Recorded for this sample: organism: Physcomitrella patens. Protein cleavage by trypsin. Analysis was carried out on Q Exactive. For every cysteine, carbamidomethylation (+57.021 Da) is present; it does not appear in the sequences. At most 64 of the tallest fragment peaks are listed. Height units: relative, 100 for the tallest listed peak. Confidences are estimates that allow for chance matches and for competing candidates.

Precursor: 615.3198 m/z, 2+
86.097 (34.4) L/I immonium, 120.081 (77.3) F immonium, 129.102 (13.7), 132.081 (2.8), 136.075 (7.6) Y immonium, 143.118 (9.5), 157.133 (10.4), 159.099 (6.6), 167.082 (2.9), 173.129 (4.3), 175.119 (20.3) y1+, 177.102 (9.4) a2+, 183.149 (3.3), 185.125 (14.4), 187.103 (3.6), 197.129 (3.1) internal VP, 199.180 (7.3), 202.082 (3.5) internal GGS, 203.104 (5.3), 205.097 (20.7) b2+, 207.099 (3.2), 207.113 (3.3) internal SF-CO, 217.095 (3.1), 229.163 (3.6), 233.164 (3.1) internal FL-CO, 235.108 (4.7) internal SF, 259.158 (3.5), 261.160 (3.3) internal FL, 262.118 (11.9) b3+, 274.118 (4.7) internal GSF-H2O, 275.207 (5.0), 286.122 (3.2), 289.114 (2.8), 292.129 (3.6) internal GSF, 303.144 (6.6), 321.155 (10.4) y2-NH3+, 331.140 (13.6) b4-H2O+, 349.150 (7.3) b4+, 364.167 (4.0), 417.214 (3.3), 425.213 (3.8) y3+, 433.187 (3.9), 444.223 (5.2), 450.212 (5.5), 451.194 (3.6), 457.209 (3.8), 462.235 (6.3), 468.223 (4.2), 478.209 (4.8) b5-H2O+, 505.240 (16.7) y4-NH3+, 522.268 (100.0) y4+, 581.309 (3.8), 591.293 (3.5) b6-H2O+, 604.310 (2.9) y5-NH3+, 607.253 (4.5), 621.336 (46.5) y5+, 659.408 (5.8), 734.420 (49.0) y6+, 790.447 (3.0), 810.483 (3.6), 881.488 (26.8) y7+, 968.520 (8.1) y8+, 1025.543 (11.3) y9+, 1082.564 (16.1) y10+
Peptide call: FGGSFLVPSYR [almost certain, 99%]
Elemental formula: C59H84N14O15
Error: +0.8 ppm
Bond coverage: 9 of 10
Residues whose order the peaks leave open: S9-Y10